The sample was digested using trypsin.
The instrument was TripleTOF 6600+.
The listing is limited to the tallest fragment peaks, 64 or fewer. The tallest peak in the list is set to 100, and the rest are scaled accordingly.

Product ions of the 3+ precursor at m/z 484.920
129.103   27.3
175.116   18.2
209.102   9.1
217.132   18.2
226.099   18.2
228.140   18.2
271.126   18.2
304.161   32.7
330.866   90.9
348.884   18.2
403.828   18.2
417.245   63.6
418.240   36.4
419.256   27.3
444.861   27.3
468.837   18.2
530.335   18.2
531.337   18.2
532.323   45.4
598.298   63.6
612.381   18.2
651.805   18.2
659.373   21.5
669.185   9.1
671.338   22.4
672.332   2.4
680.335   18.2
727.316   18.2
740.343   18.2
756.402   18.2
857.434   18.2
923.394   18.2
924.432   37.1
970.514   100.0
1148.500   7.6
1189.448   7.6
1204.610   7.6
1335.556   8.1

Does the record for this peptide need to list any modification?
No, none to report.

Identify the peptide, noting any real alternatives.
1) AEHLSAANELIER - confident, 99%

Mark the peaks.
175.116 y1 | 304.161 y2 | 417.245 y3 | 530.335 y4 | 659.373 y5 | 680.335 b7

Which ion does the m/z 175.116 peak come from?
m/z: 175.116 | Ion: y1 | Description: the last residue (R), charge 1+

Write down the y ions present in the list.
y1, y2, y3, y4 and y5.

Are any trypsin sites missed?
No, none.